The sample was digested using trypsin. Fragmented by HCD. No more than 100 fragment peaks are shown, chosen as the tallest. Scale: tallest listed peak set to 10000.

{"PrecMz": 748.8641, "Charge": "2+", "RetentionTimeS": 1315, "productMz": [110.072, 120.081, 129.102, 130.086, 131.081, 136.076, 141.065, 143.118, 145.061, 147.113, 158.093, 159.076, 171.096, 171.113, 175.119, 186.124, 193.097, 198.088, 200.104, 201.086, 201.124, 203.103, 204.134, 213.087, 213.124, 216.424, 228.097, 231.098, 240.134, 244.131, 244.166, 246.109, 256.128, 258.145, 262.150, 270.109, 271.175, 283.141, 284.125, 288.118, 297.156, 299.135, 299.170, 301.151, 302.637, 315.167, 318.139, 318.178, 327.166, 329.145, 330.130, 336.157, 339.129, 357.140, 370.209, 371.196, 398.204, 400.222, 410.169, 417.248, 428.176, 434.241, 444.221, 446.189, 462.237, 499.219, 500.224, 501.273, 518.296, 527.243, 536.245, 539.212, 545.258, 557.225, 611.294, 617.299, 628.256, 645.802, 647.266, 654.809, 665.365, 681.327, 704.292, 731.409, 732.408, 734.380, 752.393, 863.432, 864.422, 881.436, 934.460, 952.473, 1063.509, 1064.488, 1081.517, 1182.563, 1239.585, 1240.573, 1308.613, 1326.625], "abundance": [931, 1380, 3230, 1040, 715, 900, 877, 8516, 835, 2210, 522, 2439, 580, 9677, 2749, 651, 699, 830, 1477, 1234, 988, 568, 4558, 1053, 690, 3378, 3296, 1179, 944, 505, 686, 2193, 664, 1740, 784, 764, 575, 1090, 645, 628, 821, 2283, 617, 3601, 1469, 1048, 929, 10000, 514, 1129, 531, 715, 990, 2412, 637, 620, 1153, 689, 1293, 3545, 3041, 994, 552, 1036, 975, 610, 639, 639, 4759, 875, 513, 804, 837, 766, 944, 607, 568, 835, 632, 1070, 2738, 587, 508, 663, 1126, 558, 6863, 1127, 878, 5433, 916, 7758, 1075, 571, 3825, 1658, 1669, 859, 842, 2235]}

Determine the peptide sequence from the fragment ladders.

The neutral mass is 1495.714 Da for the 2+ precursor at m/z 748.8641.

Stepping through the y ions from the C-terminus, beginning from water plus a proton (19.018):
y1 147.113: +128.095 = K
y2 204.134: +57.021 = G
y3 318.178: +114.044 = N
y4 417.248: +99.070 = V
y5 518.296: +101.048 = T
y6 665.365: +147.069 = F
y7 752.393: +87.028 = S
y8 881.436: +129.043 = E
y9 952.473: +71.037 = A
y10 1081.517: +129.044 = E
y11 1182.563: +101.046 = T
y12 1239.585: +57.022 = G
y13 1326.625: +87.040 = S
MH+ minus the last y ion: 170.10 = a gap that could be A + V, or G + L/I

Take a proton (1.007) as the start and read the b series from the N-terminus:
b2 171.113: +170.106 = a gap that could be A + V, or G + L/I
b3 258.145: +87.032 = S
b4 315.167: +57.022 = G
b6 545.258: +230.091 = a gap that could be E + T, or M + V

Combined: <170.106>SGTEAESFTVNGK. These steps give only the mass of each gap.

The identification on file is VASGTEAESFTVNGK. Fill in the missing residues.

VA accounts for the 170.106 gap (calc. 170.106).
The peptide's calculated mass is 1495.715 Da.

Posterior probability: 99%
Annotation: 120.081 immonium F, 129.102 y1-H2O, 130.086 y1-NH3, 131.081 internal AS-CO, 141.065 internal AS-H2O, 143.118 a2, 145.061 internal SG, 147.113 y1, 159.076 internal AS, 171.113 b2, 186.124 y2-H2O, 201.086 internal EA, 201.124 internal TV, 203.103 internal TE-CO, 204.134 y2, 213.087 internal TE-H2O, 228.097 internal SGT-H2O, 231.098 internal TE, 240.134 b3-H2O, 246.109 internal SGT, 258.145 b3, 270.109 internal GTE-H2O, 288.118 internal GTE, 297.156 b4-H2O, 301.151 y3-NH3, 315.167 b4, 318.178 y3, 330.130 internal EAE, 336.157 internal SFT, 398.204 b5-H2O, 400.222 y4-NH3, 417.248 y4, 462.237 internal FTVN, 501.273 y5-NH3, 518.296 y5, 527.243 b6-H2O, 545.258 b6, 611.294 y12-H2O(2+), 654.809 y13-H2O(2+), 665.365 y6, 734.380 y7-H2O, 752.393 y7, 863.432 y8-H2O, 864.422 y8-NH3, 881.436 y8, 934.460 y9-H2O, 952.473 y9, 1063.509 y10-H2O, 1064.488 y10-NH3, 1081.517 y10, 1182.563 y11, 1239.585 y12, 1308.613 y13-H2O, 1326.625 y13